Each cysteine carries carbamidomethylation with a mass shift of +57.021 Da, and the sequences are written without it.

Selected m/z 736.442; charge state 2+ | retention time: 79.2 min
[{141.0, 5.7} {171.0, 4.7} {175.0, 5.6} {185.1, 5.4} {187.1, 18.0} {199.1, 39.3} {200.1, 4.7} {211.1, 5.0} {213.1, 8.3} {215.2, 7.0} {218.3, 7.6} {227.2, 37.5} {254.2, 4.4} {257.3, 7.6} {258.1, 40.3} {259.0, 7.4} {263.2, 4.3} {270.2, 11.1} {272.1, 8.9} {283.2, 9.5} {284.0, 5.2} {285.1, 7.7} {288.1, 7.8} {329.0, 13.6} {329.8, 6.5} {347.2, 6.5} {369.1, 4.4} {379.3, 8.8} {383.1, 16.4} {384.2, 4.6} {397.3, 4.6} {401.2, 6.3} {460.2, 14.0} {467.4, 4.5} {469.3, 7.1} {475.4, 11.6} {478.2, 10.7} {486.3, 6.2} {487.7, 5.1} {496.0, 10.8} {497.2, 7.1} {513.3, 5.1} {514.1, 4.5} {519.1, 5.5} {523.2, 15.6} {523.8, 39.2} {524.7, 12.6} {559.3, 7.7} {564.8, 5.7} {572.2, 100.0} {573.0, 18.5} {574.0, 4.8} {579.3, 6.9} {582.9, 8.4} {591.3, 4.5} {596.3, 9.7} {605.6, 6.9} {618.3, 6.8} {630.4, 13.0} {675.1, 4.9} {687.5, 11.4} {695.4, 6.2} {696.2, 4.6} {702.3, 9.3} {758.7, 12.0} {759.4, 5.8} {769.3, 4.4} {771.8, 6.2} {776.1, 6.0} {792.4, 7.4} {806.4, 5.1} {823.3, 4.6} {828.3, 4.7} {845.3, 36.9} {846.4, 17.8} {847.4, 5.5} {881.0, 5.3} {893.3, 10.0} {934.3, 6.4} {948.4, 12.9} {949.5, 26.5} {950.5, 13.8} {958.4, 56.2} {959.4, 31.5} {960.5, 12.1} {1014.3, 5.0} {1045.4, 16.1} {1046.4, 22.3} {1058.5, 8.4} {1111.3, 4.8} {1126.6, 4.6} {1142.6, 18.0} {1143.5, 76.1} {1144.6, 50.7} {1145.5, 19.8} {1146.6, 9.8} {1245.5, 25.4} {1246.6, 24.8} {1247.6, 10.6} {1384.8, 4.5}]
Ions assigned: a2 = 199.1, b2 = 227.2, y3 = 347.2, y4 = 460.2, y5 = 559.3, y6 = 630.4, y8-NH3 = 828.3, y8 = 845.3, y8 isotope = 846.4, y9 = 958.4, y9 isotope = 959.4, y11-H2O = 1126.6, y11 = 1144.6, y11 isotope = 1145.5, y12 = 1245.5, y12 isotope = 1246.6
Likeliest peptide: LITSVISQAVIEAK
Conf.: firm
Runners-up: none
Modifications: none; Formula: C66H118N16O21; Theoretical neutral mass: 1470.8657 Da; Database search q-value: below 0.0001; Protein: Small ribosomal subunit protein uS2 (rpsB, D6GRX9); Organism: Filifactor alocis; Observed mass: 1470.869 Da

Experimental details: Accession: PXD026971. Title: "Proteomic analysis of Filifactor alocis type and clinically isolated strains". The sample under study is from Filifactor alocis. Conditions of this sample: material: cells; medium: fastidious anaerobe agar; time: 3 days; extract: tryptic digest (PreOmics iST). The digesting enzyme was trypsin. Setup: Orbitrap Fusion, HCD. Low-resolution MS/MS; allow 0.5 m/z on fragment masses.